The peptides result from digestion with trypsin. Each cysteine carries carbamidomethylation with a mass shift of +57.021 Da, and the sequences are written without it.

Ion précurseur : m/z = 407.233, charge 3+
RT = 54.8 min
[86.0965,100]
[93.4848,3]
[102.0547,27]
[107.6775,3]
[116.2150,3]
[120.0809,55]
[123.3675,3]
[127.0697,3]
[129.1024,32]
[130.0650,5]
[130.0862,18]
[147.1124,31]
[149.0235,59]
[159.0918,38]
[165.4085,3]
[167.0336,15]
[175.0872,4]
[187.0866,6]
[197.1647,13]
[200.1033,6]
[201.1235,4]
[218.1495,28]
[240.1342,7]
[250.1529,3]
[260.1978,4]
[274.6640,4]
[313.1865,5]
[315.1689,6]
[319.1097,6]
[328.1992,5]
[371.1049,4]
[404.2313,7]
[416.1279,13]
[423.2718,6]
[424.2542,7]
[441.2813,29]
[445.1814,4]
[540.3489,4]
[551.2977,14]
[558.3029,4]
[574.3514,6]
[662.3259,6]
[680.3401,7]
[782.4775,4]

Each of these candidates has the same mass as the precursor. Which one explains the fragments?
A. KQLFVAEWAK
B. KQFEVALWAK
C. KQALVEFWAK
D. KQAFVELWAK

Answer C: KQALVEFWAK. Matched b and y fragment ions: 3 for A, 3 for B, 8 for C and 4 for D.

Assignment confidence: confident, 99%
Fragment ions:
86.10: imm(L/I)
120.08: b2-H2O++
159.09: imm(W)
129.10: y1-H2O
147.11: y1
441.28: b4
218.15: y2
102.05: imm(E)
130.09: y1-NH3
551.30: y4
240.13: b2-NH3
404.23: y3
680.34: y5
424.25: b4-NH3
423.27: b4-H2O
662.33: y5-H2O
200.10: int. QA
328.20: b3
313.19: int. QAL
540.35: b5
201.12: y2-NH3